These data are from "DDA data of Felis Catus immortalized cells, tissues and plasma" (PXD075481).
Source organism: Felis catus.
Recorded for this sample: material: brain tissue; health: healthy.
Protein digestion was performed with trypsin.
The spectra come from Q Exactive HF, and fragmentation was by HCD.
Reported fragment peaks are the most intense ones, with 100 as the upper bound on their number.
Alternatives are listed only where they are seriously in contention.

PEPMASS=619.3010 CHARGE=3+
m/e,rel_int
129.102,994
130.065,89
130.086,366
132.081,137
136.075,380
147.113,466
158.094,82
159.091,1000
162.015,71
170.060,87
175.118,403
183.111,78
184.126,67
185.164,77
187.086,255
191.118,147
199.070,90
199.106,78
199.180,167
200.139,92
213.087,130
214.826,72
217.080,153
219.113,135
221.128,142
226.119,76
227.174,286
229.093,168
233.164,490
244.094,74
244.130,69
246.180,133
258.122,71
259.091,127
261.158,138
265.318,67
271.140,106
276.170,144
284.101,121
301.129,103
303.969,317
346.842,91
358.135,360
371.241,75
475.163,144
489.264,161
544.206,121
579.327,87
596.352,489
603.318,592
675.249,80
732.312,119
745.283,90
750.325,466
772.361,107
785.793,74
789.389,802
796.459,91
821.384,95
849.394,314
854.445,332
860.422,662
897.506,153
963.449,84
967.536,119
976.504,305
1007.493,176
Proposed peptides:
1. FKSEEEVFAWNNEVK (prob. 0.99)
Modifications: none
Formula: C85H122N20O27
Monoisotopic mass: 1854.8788 Da
Precursor mass error: +1.3 ppm
Share of listed intensity explained: 44%
Bond coverage: 8 of 14
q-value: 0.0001
Organism: Felis catus
Residues the ladder does not order: F1-K2, S3-E6, W10-N11, N12-E13
Peaks accounted for:
159.09  Imm-W
129.10  y1-H2O
789.39  y6
860.42  y7
147.11  y1
750.33  b6
130.09  y1-NH3
358.14  internal-NNE
849.39  b7
1007.49  y8
489.26  y4
276.17  b2
475.16  internal-SEEE
246.18  y2
732.31  b6-H2O
772.36  y6-NH3